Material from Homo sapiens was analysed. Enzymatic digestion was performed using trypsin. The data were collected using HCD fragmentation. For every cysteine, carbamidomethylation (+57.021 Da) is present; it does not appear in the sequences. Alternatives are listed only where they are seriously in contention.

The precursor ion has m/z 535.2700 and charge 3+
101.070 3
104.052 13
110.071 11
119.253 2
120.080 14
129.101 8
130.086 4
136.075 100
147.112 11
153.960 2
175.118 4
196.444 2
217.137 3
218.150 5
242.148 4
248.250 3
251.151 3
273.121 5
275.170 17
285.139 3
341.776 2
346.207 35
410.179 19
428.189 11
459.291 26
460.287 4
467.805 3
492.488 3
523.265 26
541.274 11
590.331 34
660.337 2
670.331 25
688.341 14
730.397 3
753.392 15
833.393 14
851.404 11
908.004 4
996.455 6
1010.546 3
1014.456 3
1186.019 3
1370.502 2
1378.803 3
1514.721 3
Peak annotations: y1 147.112, y2 218.150, y3 275.170, y4 346.207, y5 459.291, y6 590.331, y7 753.392, b3 428.189, b4 541.274, b5 688.341, b6 851.404, y1-H2O 129.101, y1-NH3 130.086, b2-H2O 273.121, b3-H2O 410.179, b4-H2O 523.265, b5-H2O 670.331, b6-H2O 833.393, b7-H2O 996.455, IAG internal 242.148, HI internal 251.151, imm(M) 104.052, imm(H) 110.071, imm(F) 120.080, imm(Y) 136.075
Rank 1: [Acetyl]-TFHIFYYMIAGAK, 0.99
Monoisotopic mass: 1602.7905 Da
Explained intensity: 88%
Bonds covered: 10 of 12
Protein match: Myosin-11 (MYH11, P35749)
Species: Homo sapiens
Measured neutral mass: 1602.788 Da